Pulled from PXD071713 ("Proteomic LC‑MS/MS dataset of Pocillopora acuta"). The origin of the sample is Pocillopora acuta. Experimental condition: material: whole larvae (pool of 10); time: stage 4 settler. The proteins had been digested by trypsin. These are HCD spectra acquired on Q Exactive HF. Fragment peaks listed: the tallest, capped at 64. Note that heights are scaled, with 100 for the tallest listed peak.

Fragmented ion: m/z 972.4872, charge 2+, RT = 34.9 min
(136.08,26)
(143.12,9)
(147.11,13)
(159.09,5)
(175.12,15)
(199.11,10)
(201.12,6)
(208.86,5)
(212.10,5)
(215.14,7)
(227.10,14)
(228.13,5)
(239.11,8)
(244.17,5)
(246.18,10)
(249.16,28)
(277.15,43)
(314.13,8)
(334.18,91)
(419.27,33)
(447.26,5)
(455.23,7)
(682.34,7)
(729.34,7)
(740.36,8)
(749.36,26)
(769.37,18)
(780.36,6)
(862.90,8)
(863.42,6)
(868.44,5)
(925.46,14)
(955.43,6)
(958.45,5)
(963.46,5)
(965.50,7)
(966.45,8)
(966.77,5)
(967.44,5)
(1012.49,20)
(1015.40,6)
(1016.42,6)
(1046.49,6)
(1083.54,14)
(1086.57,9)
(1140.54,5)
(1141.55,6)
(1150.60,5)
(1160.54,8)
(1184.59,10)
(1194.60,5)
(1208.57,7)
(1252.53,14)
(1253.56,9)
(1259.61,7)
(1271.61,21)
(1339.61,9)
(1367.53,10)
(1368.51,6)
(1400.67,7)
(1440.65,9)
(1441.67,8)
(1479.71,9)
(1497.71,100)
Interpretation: LYGIPESTASGVSSFSDVK
How sure: firm
Runners-up: none
Modifications: none
Calculated monoisotopic mass: 1942.9524 Da
Precursor mass error: +3.8 ppm
Backbone bonds with an ion: 13 of 18
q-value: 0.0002
Source protein: Probable D-lactate dehydrogenase, mitochondrial (PMEA_00000908, A0AAU9VLH4)
Stretches of unproven order: L1-Y2, P5-E6, S14-D17
Assignments: 136.08 = Imm-Y, 147.11 = y1, 199.11 = int PE-CO, 227.10 = int PE, 246.18 = y2, 249.16 = a2, 277.15 = b2, 314.13 = int PES, 334.18 = b3, 419.27 = a4, 447.26 = b4, 682.34 = y6, 740.36 = y15-H2O^2, 749.36 = y15^2, 769.37 = y7, 868.44 = y8, 925.46 = y9, 1012.49 = y10, 1083.54 = y11, 1184.59 = y12, 1271.61 = y13, 1479.71 = y15-H2O, 1497.71 = y15